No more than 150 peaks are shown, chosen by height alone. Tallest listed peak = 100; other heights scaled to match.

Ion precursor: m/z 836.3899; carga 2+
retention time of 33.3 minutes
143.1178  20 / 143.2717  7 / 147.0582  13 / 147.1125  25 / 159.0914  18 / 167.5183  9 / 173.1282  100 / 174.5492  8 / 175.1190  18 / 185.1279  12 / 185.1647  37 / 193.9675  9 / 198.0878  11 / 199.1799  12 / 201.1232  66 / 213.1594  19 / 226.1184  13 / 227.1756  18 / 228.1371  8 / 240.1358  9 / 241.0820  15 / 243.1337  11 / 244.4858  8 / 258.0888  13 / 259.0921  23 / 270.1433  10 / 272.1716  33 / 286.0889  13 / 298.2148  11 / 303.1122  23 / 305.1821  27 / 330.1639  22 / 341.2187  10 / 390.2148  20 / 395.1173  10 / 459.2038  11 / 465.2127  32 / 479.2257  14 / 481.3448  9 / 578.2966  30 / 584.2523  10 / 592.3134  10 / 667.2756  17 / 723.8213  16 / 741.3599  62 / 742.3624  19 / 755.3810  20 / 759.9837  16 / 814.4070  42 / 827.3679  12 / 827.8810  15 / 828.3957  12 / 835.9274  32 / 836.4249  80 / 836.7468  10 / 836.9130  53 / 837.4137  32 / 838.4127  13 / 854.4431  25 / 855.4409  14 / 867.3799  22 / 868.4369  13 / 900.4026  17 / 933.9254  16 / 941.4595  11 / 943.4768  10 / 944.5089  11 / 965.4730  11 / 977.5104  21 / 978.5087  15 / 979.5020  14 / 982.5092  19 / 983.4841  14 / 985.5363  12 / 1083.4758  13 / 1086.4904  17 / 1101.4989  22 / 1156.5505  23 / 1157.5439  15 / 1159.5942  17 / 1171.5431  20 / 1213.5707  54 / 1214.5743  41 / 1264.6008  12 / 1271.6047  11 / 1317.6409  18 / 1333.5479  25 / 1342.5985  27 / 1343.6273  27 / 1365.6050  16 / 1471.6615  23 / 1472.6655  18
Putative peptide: SLEEGC[Propionamide]QIYLC[Carbamidomethyl]GTK, 0.90
Mods: propionamide on C6 and carbamidomethylation on C11
Formula: C70H114N18O25S2
Calculated mass: 1670.7644 Da
Precursor mass error: +0.5 ppm
Intensity explained: 34%
Bond coverage: 11 of 13
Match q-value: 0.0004
Taxon: Homo sapiens
Measured neutral mass: 1670.765 Da
Order not shown by the fragments: S1-L2, G12-T13
What each peak is: 147.1125 (y1) | 305.1821 (y3) | 465.2127 (y4) | 578.2966 (y5) | 741.3599 (y6) | 854.4431 (y7) | 982.5092 (y8) | 1156.5505 (y9) | 1213.5707 (y10) | 1471.6615 (y12) | 201.1232 (b2) | 330.1639 (b3) | 459.2038 (b4) | 965.4730 (y8-NH3) | 173.1282 (a2) | 827.8810 (precursor-NH3++) | 742.3624 (y6 isotope) | 855.4409 (y7 isotope) | 1157.5439 (y9 isotope) | 1214.5743 (y10 isotope) | 1472.6655 (y12 isotope)

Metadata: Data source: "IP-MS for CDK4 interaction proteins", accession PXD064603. The sample was taken from Homo sapiens. The proteins were cleaved with trypsin. Fragmentation: HCD; instrument: Orbitrap Fusion Lumos.